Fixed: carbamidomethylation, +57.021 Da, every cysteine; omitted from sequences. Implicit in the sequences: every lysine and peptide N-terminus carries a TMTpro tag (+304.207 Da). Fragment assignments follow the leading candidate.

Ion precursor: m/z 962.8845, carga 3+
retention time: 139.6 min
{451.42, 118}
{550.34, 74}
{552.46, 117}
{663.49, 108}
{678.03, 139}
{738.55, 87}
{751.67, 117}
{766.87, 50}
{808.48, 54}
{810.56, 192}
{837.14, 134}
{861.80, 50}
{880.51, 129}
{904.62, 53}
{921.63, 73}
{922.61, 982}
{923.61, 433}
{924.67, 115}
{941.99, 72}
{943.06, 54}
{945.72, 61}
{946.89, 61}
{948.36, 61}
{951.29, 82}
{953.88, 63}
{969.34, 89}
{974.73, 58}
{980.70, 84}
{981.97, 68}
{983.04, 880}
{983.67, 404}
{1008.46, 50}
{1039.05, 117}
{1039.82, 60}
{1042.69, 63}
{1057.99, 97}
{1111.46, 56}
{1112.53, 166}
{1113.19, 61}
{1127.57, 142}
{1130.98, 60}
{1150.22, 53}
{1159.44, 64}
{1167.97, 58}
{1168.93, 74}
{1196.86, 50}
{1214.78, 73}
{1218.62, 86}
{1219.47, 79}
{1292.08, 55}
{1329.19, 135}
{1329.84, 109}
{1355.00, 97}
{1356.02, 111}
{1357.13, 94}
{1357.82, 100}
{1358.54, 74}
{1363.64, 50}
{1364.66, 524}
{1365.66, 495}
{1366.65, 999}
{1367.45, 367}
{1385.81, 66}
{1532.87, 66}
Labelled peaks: 451.42 (y1) | 550.34 (b3) | 552.46 (y2) | 663.49 (b4) | 678.03 (y6(2+)) | 738.55 (y3) | 751.67 (y7(2+)) | 810.56 (b5) | 837.14 (y9(2+)) | 880.51 (y10(2+)) | 904.62 (y5-H2O) | 922.61 (y5) | 980.70 (b7) | 983.04 (b13(2+) or y12(2+)) | 1039.05 (y13(2+)) | 1112.53 (y14(2+)) | 1127.57 (b8) | 1214.78 (b9) | 1218.62 (b17(2+)) | 1355.00 (y6) | 1385.81 (b11) | 1532.87 (b12)
ID: GSTIFLGFSGNFKPSWTK (almost certain, 99%)
PTMs: only the fixed ones | Chemical formula: C118[13C]21H211N25[15N]6O34 | Precursor mass error: +1.9 ppm | Share of listed intensity explained: 41% | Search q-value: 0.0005 | Protein match: Cell surface hyaluronidase CEMIP2 (CEMIP2, Q9UHN6) | Protein's organism: Homo sapiens | Measured neutral mass: 2885.632 Da | Order taken from the database: G1-T3, L6-G7, G10-N11, P14-S15

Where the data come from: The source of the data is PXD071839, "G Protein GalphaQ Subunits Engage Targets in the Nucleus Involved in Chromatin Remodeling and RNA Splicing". The biological source of the sample is Homo sapiens. The sample: strain: HEK293A; material: cells; extract: streptavidin pulldown of biotinylated proteins; multiplexed conditions: Galphaq(Q209L)-TurboID, Galphaq(wild type)-TurboID, TurboID-CaaX control. Enzyme used for proteolysis: trypsin. The spectra come from Orbitrap Fusion, and fragmentation was by CID. Expect fragment mass errors of up to 0.5 m/z.